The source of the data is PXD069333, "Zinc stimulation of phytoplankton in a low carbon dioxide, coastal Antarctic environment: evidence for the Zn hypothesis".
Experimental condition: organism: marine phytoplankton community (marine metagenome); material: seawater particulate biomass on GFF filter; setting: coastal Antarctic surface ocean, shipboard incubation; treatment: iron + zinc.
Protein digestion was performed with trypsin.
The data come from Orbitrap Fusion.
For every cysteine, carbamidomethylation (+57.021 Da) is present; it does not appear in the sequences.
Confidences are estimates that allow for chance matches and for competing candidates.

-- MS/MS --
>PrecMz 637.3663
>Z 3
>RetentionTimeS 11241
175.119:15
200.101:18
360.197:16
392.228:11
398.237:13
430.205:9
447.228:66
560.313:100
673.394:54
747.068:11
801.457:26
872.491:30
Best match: VGLAGVGTVGGGIAQILSGQR
How sure: 90%
Close rivals: nothing close
Elemental formula: C82H144N26O26; Monoisotopic mass: 1909.0745 Da; Precursor error: +1.3 ppm; Matched intensity: 97%; Backbone bonds with an ion: 8 of 20; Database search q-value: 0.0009; Observed mass: 1909.077 Da; Order taken from the database: V1-G5, V6-I13, G19-Q20
Peak labels:
175.12,y1
360.20,y3
447.23,y4
560.31,y5
673.39,y6
801.46,y7
872.49,y8
398.24,b5
430.21,y4-NH3
392.23,y7-H2O^2
200.10,internal AQ